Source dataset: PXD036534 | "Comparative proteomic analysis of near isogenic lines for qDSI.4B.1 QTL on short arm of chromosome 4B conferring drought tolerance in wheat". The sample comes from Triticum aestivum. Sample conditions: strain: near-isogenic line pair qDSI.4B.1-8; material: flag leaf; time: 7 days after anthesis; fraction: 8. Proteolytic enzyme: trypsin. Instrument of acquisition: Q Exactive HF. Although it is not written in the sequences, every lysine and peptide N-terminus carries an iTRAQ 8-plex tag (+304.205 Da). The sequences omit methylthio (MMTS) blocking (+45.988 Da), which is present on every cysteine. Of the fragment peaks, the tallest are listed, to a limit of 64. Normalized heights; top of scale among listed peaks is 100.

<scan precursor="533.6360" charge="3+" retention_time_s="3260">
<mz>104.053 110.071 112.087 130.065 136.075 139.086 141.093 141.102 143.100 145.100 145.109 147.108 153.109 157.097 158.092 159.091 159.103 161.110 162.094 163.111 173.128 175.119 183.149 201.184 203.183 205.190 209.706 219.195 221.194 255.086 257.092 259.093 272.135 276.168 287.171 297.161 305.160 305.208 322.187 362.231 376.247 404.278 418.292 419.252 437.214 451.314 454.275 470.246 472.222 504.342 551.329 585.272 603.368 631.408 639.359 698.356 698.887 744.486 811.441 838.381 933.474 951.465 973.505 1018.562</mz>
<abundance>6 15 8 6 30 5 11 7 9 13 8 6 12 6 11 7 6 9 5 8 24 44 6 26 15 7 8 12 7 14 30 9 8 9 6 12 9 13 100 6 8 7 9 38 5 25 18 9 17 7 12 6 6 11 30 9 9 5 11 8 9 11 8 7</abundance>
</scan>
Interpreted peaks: 112.087 imm(R-NH3), 158.092 y1-NH3+, 175.119 y1+, 297.161 y4++, 305.160 y2-NH3+, 322.187 y2+, 419.252 b1+, 437.214 y3+, 504.342 a2+, 631.408 b3+, 639.359 b8++, 744.486 b4+, 838.381 y6-NH3+, 951.465 y7-NH3+
Best candidate: NLVLFDRDFR [almost certain]
Monoisotopic mass: 1597.8883 Da | Precursor mass error: -1.3 ppm | Share of listed intensity explained: 36% | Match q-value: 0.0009 | Measured neutral mass: 1597.886 Da | Order not shown by the fragments: L2-V3, F5-D6